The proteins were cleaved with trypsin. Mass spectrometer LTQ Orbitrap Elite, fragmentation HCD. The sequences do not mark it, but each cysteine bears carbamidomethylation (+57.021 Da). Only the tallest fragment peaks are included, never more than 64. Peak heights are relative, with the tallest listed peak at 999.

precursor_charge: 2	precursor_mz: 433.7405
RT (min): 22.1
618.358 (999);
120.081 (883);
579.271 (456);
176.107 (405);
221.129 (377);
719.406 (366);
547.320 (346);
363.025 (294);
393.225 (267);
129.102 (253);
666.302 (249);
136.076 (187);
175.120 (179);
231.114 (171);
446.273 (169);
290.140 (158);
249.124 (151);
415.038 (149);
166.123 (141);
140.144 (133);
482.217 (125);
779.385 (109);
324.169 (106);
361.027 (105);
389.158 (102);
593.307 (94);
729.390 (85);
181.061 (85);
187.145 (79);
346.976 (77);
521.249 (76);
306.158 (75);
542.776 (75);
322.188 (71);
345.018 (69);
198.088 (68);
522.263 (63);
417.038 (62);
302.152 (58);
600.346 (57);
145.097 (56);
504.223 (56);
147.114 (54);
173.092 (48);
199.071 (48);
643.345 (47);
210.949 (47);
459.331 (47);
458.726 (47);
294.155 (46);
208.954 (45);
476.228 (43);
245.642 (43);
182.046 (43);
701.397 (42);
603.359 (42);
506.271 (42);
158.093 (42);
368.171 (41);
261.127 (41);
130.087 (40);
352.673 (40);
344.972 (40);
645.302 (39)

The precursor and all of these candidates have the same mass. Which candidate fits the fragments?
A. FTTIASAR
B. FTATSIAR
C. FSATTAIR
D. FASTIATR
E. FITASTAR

The answer is B, FTATSIAR. Matches (b and y ions) = 4 for A, 6 for B, 3 for C, 2 for D and 2 for E.

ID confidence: secure
Matched peaks:
618.36  y6
120.08  F immonium
221.13  a2
719.41  y7
547.32  y5
175.12  y1
231.11  b2-H2O
446.27  y4
249.12  b2
302.15  b3-H2O
600.35  y6-H2O
145.10  TA-CO internal
173.09  TA internal
701.40  y7-H2O
158.09  y1-NH3